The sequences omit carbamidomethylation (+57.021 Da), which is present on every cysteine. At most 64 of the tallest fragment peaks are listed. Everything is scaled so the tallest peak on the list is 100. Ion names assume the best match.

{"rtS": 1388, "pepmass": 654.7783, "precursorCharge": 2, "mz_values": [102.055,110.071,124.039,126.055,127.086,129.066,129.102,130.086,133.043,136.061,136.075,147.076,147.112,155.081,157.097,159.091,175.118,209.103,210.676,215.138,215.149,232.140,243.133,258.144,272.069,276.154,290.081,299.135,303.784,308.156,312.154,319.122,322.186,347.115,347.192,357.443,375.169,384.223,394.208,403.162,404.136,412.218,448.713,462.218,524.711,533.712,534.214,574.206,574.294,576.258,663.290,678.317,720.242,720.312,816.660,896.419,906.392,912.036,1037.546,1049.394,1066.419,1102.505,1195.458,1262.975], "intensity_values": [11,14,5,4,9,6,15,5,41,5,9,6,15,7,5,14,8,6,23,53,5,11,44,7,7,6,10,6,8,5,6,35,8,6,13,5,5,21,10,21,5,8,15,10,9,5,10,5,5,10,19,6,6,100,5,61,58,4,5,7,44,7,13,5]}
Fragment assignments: {"147.112": "y1 +K", "276.154": "y2 +E", "347.192": "y3 +A", "462.218": "y4 +D", "576.258": "y5 +N", "663.290": "y6 +S", "720.312": "y7 +G", "906.392": "y8 +W", "1066.419": "y9 +C", "533.712": "y9^2", "1195.458": "y10 +E", "243.133": "b2 +IE", "403.162": "b3 +C", "129.102": "y1-18", "130.086": "y1-17", "258.144": "y2-18", "1049.394": "y9-17", "524.711": "y9-18^2", "215.138": "a2", "375.169": "a3", "272.069": "int(EC-18)", "290.081": "int(EC)", "319.122": "int(CW-28)", "347.115": "int(CW)", "404.136": "int(CWG)", "102.055": "immonium E", "133.043": "immonium C(cam)", "159.091": "immonium W"}
Proposed peptide: IECWGSNDAEK
Confidence in the match: very high
Modifications: only the fixed ones
Chemical formula: C54H81N15O21S
Calculated mass: 1307.5452 Da
Mass error: -2.4 ppm
Matched intensity: 64%
Bonds covered: 10 of 10
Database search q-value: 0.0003
Protein: Hornerin-like (LOC116306447, A0A6P8J2T0)
Observed mass: 1307.542 Da

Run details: Sample organism: Actinia fragacea. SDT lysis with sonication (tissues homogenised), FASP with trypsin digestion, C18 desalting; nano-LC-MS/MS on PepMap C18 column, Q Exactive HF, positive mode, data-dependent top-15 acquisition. The digesting enzyme was trypsin. Recorded with HCD fragmentation (instrument: Q Exactive HF).